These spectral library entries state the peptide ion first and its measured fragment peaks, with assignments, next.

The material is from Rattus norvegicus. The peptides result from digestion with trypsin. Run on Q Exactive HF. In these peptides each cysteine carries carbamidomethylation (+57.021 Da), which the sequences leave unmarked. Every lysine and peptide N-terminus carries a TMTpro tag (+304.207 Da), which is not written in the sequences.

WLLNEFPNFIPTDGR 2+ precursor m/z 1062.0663
120.081 [4.1] <immonium F>
136.076 [2.5]
138.055 [3.5]
175.119 [5.2] <y1>
204.087 [2.3]
212.103 [4.4] <int PN>
215.114 [2.1] <y2-NH3>
230.170 [7.6]
232.140 [55.6] <y2>
233.180 [3.5]
305.215 [11.7] <tag ion>
347.167 [2.1] <y3>
359.172 [7.5] <int FPN>
463.299 [18.9] <a1>
472.256 [2.5] <int PNFI>
485.236 [4.2]
491.294 [41.1] <b1>
528.241 [9.2] <y5-NH3>
545.268 [43.0] <y5>
576.383 [4.9] <a2>
604.378 [33.4] <b2>
658.352 [7.9] <y6>
689.467 [3.3] <a3>
702.412 [2.3]
717.462 [23.0] <b3>
803.509 [2.2] <a4>
805.420 [5.6] <y7>
831.505 [15.2] <b4>
902.435 [3.2] <y8-NH3>
919.461 [3.9] <y8>
932.552 [6.1] <a5>
960.548 [34.2] <b5>
999.492 [3.6] <y9-NH3>
1016.516 [38.7] <y9>
1018.507 [2.2]
1079.622 [7.8] <a6>
1090.593 [3.2] <b6-NH3>
1107.616 [33.1] <b6>
1163.585 [29.9] <y10>
1274.613 [3.7] <y11-H2O>
1292.629 [13.2] <y11>
1318.713 [5.2] <b8>
1389.644 [4.5] <y12-NH3>
1406.670 [26.2] <y12>
1437.788 [3.0] <a9>
1465.781 [10.3] <b9>
1519.755 [27.1] <y13>
1530.725 [2.1]
1578.866 [7.7] <b10>
1632.839 [28.8] <y14>
1731.857 [2.7]
1736.875 [6.2]
1818.917 [6.2]
1890.959 [2.0]
1892.979 [2.2]
1893.963 [5.1]
1945.968 [6.2]
1949.981 [12.2]
1962.990 [40.5]
1967.004 [70.2]
1991.984 [3.8]
2105.113 [3.7]
2106.099 [11.4]
2123.128 [100.0] <prec>
ID confidence: 99%

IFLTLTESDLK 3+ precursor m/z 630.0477
110.071 [32.8]
120.081 [29.9] <immonium F>
136.076 [10.1]
159.092 [12.6]
169.134 [5.6]
175.119 [6.8]
179.048 [9.6]
183.149 [5.1]
187.144 [7.9] <int LT-CO>
197.128 [15.7] <int LT-H2O>
203.103 [9.0] <int TE-CO>
215.139 [5.9] <int LT>
230.170 [10.5]
231.097 [13.0] <int TE>
242.150 [6.7]
289.096 [11.3]
290.081 [10.3]
298.176 [13.8]
305.214 [14.1] <tag ion>
348.257 [5.5]
388.288 [5.4]
390.303 [7.3] <a1>
403.197 [7.8]
418.298 [31.3] <b1>
436.253 [7.6]
450.317 [5.9]
451.320 [100.0] <y1>
474.235 [9.7]
552.368 [6.5]
564.404 [42.4] <y2>
565.367 [52.9] <b2>
620.321 [34.5]
625.320 [6.6]
626.313 [12.2]
650.458 [5.3] <a3>
678.451 [62.1] <b3>
679.426 [20.1] <y3>
697.388 [6.7]
723.385 [8.1]
724.388 [14.5]
725.383 [36.2]
733.405 [26.9]
735.473 [5.6]
747.413 [8.4]
761.488 [72.4] <b4-H2O>
766.463 [38.9] <y4>
779.499 [89.9] <b4>
836.468 [5.9]
837.468 [27.6]
839.470 [20.9]
846.488 [20.9]
846.576 [5.4]
874.572 [15.2] <b5-H2O>
877.494 [5.2] <y5-H2O>
892.583 [16.5] <b5>
895.505 [11.8] <y5>
903.508 [14.4]
904.510 [26.8]
957.609 [6.4]
975.620 [16.3] <b6-H2O>
993.630 [11.4] <b6>
996.552 [9.0] <y6>
1040.567 [35.0]
1048.560 [13.5]
ID confidence: 99%

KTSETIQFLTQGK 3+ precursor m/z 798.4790
110.071 [3.8]
120.081 [3.8] <immonium F>
136.076 [2.4]
230.170 [10.1]
233.180 [4.2]
305.214 [6.7] <tag ion>
323.225 [6.0]
388.288 [4.1]
451.320 [14.2] <y1>
508.341 [37.0] <y2>
609.389 [3.4]
619.373 [9.4] <y3-NH3>
636.400 [18.4] <y3>
737.448 [42.0] <y4>
737.514 [6.4] <b1>
838.564 [2.8] <b2>
850.532 [19.8] <y5>
998.607 [4.7]
1000.570 [2.8]
1026.644 [3.4] <a4>
1054.639 [15.6] <b4>
1095.641 [2.9]
1097.623 [3.7]
1108.638 [21.7] <y7-NH3>
1111.145 [7.7]
1125.659 [9.0] <y7>
1127.679 [2.2]
1127.691 [4.9] <a5>
1137.676 [5.8] <b5-H2O>
1155.686 [41.3] <b5>
1196.688 [4.9]
1236.692 [4.9]
1240.776 [12.0] <a6>
1241.702 [4.3]
1250.760 [6.8] <b6-H2O>
1268.772 [40.2] <b6>
1285.797 [8.9]
1309.776 [5.2]
1339.790 [2.2] <y9>
1368.835 [14.1] <a7>
1378.820 [2.6] <b7-H2O>
1382.763 [2.4]
1387.777 [5.1]
1396.829 [100.0] <b7>
1499.907 [3.6]
1500.863 [3.0]
1515.902 [12.7] <a8>
1525.874 [4.6] <b8-H2O>
1543.898 [48.4] <b8>
1628.985 [3.3] <a9>
1656.981 [17.5] <b9>
1680.977 [2.4]
1740.018 [7.9] <b10-H2O>
1758.034 [6.1] <b10>
1993.192 [9.7]
2071.164 [4.3]
2073.149 [4.2]
2083.184 [7.0]
2164.269 [2.9]
2167.213 [6.3]
2232.285 [17.4]
2237.302 [39.8]
2375.401 [7.3]
2393.430 [17.5] <prec>
ID confidence: 99%

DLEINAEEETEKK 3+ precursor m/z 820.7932
110.071 [6.0]
136.076 [5.1]
138.055 [6.5]
175.119 [3.8]
230.170 [25.1]
232.177 [6.5]
233.180 [8.9]
305.215 [20.1] <tag ion>
323.225 [12.4]
388.288 [8.2]
420.241 [31.2] <b1>
442.315 [4.1] <y2++>
451.320 [26.0] <y1>
533.326 [11.7] <b2>
634.373 [6.2] <a3>
661.366 [6.2]
662.368 [45.5] <b3>
723.484 [4.0]
728.502 [5.0]
747.459 [3.8] <a4>
775.453 [21.7] <b4>
883.622 [8.2] <y2>
889.495 [18.9] <b5>
953.579 [5.0]
958.594 [4.9]
960.532 [10.7] <b6>
1011.662 [7.8]
1082.621 [4.4]
1086.639 [4.3]
1089.574 [12.8] <b7>
1112.709 [13.9]
1116.106 [4.7]
1194.557 [6.4]
1210.660 [4.8]
1214.674 [5.3]
1216.679 [3.8]
1218.618 [7.7] <b8>
1241.752 [8.9]
1342.708 [3.9]
1347.663 [9.1] <b9>
1370.796 [11.0]
1411.745 [6.0]
1415.756 [4.9]
1446.741 [4.3]
1479.747 [5.4]
1500.843 [3.8] <y7>
1524.782 [7.8]
1529.804 [8.0]
1570.876 [10.7]
1577.752 [6.9] <b11>
1642.887 [7.8]
1684.916 [6.2]
1798.003 [7.5]
2009.051 [7.1]
2040.126 [5.7]
2155.160 [5.1]
2227.193 [6.3]
2268.208 [4.2]
2281.216 [14.5]
2286.223 [19.2]
2299.227 [61.5]
2303.240 [100.0]
2441.347 [9.7]
2459.362 [69.0]
ID confidence: 99%